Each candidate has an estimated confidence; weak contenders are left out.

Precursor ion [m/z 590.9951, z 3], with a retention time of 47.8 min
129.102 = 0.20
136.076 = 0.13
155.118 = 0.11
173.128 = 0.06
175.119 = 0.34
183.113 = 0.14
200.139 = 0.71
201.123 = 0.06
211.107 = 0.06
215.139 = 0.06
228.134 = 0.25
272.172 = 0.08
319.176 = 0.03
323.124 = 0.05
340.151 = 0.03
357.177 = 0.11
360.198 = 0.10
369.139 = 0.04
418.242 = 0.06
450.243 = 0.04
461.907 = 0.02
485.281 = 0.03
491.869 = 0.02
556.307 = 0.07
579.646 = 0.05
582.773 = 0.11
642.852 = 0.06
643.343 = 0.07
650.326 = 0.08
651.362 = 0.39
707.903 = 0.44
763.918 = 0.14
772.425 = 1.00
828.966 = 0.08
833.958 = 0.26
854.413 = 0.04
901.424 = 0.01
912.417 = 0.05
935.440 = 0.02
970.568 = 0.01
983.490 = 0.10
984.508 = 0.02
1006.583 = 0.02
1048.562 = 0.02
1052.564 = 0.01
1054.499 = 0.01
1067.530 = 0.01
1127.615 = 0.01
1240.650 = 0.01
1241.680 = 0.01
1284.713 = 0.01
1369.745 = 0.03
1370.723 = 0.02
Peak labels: [(173.128, "internal LS-CO"), (175.119, "y1"), (183.113, "internal LS-H2O"), (200.139, "a2"), (201.123, "internal LS"), (211.107, "b2-NH3"), (228.134, "b2"), (340.151, "b3-NH3"), (357.177, "b3"), (418.242, "y3"), (642.852, "y11-NH3++"), (651.362, "y11++"), (707.903, "y12++"), (763.918, "y13-NH3++"), (772.425, "y13++"), (828.966, "y14++"), (1048.562, "y9"), (1052.564, "b9"), (1240.650, "b11")]
Ranked matches:
1) NLELPRLSETSIKDR: confident, 99%
PTMs: none
Chemical formula: C75H131N23O26
Theoretical neutral mass: 1769.9636 Da
Precursor mass error: -0.1 ppm
Intensity explained: 67%
Bond coverage: 9 of 14
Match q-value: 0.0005
Species: Mus musculus

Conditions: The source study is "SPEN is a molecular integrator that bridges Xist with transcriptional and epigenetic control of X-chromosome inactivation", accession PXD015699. This one is from Mus musculus. Sample details: material: nuclear extract; extract: GFP-trap immunoprecipitate. Cleaved with trypsin. How were the spectra acquired? On Q Exactive HF-X, using HCD.